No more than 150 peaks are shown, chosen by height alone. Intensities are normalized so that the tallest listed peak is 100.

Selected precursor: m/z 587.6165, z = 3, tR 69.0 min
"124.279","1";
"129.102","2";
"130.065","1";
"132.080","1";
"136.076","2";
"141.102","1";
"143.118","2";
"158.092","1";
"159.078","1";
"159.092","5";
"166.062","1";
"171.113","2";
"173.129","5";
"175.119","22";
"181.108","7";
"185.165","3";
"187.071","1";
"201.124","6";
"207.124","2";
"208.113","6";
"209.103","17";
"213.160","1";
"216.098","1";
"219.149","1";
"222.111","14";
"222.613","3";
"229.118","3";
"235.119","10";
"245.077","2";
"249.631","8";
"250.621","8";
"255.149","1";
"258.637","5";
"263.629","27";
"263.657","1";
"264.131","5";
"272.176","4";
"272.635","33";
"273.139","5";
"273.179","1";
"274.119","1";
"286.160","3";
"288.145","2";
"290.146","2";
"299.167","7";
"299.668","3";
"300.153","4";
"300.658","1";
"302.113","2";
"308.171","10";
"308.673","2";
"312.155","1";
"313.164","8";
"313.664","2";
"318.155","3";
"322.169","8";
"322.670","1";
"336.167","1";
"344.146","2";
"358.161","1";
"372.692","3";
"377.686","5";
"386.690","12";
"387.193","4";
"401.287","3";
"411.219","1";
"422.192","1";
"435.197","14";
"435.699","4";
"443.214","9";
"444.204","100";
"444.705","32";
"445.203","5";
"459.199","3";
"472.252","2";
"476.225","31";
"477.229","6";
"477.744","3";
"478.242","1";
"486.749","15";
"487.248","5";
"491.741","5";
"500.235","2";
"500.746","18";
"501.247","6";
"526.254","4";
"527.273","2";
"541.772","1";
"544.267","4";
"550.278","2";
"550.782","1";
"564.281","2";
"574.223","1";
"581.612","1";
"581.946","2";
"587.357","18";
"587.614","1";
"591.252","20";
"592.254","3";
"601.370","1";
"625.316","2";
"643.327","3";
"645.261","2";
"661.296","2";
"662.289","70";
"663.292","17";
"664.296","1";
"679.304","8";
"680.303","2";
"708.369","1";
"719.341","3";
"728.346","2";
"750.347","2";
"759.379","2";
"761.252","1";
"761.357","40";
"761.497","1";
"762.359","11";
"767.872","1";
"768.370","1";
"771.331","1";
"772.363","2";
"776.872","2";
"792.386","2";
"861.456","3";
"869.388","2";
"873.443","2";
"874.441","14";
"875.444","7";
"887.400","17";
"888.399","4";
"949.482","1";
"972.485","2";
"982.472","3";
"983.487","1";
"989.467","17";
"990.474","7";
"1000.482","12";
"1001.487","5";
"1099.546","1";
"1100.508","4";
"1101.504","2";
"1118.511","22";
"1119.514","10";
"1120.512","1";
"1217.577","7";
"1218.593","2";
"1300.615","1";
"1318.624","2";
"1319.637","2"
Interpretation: HAPHTVEDLVADWDR
Conf.: secure
Mods: none; Elemental formula: C77H113N23O25; Theoretical neutral mass: 1759.8278 Da; Mass error: -0.1 ppm; Share of listed intensity explained: 84%; Species: Paracoccus denitrificans; Precursor neutral mass: 1759.828 Da; Residues the ladder does not order: H1-A2
Peak identities: 175.12 -> y1, 290.15 -> y2, 476.23 -> y3, 591.25 -> y4, 662.29 -> y5, 761.36 -> y6, 874.44 -> y7, 989.47 -> y8, 1118.51 -> y9, 1217.58 -> y10, 1318.62 -> y11, 728.35 -> y12++, 776.87 -> y13++, 209.10 -> b2, 443.21 -> b4, 222.11 -> b4++, 544.27 -> b5, 272.64 -> b5++, 643.33 -> b6, 322.17 -> b6++, 386.69 -> b7++, 887.40 -> b8, 444.20 -> b8++, 1000.48 -> b9, 500.75 -> b9++, 1099.55 -> b10, 550.28 -> b10++, 158.09 -> y1-NH3, 459.20 -> y3-NH3, 574.22 -> y4-NH3, 645.26 -> y5-NH3, 1100.51 -> y9-H2O, 1300.62 -> y11-H2O, 719.34 -> y12-H2O++, 767.87 -> y13-H2O++, 288.15 -> b3-H2O, 526.25 -> b5-H2O, 263.63 -> b5-H2O++, 625.32 -> b6-H2O, 313.16 -> b6-H2O++, 377.69 -> b7-H2O++, 869.39 -> b8-H2O, 435.20 -> b8-H2O++, 982.47 -> b9-H2O, 491.74 -> b9-H2O++, 181.11 -> a2, 972.49 -> a9, 581.61 -> precursor-H2O+++, 581.95 -> precursor-NH3+++, 587.61 -> precursor+++, 143.12 -> internal-VA-CO, 171.11 -> internal-VA, 173.13 -> internal-TV-CO, 185.17 -> internal-LV-CO, 187.07 -> internal-AD, 201.12 -> internal-TV, 207.12 -> internal-PH-CO, 213.16 -> internal-LV, 229.12 -> internal-VE, 235.12 -> internal-PH, 245.08 -> internal-ED, 274.12 -> internal-DW-CO, 302.11 -> internal-DW, 318.16 -> internal-PHT-H2O, 336.17 -> internal-PHT, 344.15 -> internal-VED, 358.16 -> internal-EDL, 564.28 -> internal-PHTVE, 679.30 -> internal-PHTVED, 159.09 -> imm(W), 222.61 -> b4++ iso1, 264.13 -> b5-H2O++ iso1, 273.14 -> b5++ iso1, 313.66 -> b6-H2O++ iso1, 322.67 -> b6++ iso1, 387.19 -> b7++ iso1, 435.70 -> b8-H2O++ iso1, 444.71 -> b8++ iso1, 445.20 -> b8++ iso2, 477.23 -> y3 iso1, 501.25 -> b9++ iso1, 550.78 -> b10++ iso1, 592.25 -> y4 iso1, 663.29 -> y5 iso1, 664.30 -> y5 iso2, 680.30 -> internal-PHTVED iso1, 762.36 -> y6 iso1, 768.37 -> y13-H2O++ iso1, 875.44 -> y7 iso1, 888.40 -> b8 iso1, 990.47 -> y8 iso1, 1001.49 -> b9 iso1, 1101.50 -> y9-H2O iso1, 1119.51 -> y9 iso1, 1120.51 -> y9 iso2, 1319.64 -> y11 iso1

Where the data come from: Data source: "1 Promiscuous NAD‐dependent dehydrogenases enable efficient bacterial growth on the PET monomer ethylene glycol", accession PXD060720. In terms of species, the sample is from Paracoccus denitrificans SD1. Conditions of this sample: material: cells. Digestion enzyme: trypsin. The peptide ions were fragmented by HCD; the mass spectrometer was Orbitrap Exploris 480.